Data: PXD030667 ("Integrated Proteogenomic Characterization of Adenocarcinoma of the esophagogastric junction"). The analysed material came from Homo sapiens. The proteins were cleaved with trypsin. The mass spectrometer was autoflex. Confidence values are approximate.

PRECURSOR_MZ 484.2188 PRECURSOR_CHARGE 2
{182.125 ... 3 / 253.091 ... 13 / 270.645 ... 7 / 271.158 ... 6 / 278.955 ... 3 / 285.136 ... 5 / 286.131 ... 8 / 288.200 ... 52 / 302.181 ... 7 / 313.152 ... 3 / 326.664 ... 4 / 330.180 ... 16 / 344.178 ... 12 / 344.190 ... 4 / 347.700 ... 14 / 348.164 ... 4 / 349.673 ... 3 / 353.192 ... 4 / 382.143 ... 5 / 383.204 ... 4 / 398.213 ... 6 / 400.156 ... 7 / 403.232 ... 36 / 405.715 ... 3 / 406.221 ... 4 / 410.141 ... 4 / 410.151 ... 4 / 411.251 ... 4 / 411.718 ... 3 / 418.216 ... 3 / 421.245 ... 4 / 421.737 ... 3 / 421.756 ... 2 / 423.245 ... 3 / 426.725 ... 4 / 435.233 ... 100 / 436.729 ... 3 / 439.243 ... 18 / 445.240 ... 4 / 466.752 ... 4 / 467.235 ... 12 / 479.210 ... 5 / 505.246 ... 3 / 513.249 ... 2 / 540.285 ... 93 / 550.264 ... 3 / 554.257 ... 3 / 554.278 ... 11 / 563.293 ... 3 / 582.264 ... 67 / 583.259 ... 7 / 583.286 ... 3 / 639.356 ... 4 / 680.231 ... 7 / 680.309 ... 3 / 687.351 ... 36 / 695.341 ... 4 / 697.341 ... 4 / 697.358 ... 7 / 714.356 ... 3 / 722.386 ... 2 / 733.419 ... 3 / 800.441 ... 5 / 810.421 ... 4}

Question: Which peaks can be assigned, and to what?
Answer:
| m/z | ion |
|---|---|
| 288.200 | y2 |
| 403.232 | y3 |
| 540.285 | y4 |
| 270.645 | y4^2+ |
| 687.351 | y5 |
| 344.178 | y5^2+ |
| 800.441 | y6 |
| 680.231 | b5 |
| 330.180 | b3-H3PO4 |
| 410.151 | b3-H2O |
| 467.235 | b4-H3PO4 |
| 582.264 | b5-H3PO4 |
| 695.341 | b6-H3PO4 |
| 253.091 | a2 |
| 400.156 | a3 |
| 435.233 | prec-H3PO4^2+ |
| 398.213 | LFH internal |

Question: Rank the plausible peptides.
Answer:
  S(+79.97)LFHDIR (high)

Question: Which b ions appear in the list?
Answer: b5.

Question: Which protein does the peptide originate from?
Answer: Annexin A10 (ANXA10, Q9UJ72), residues 296 to 302.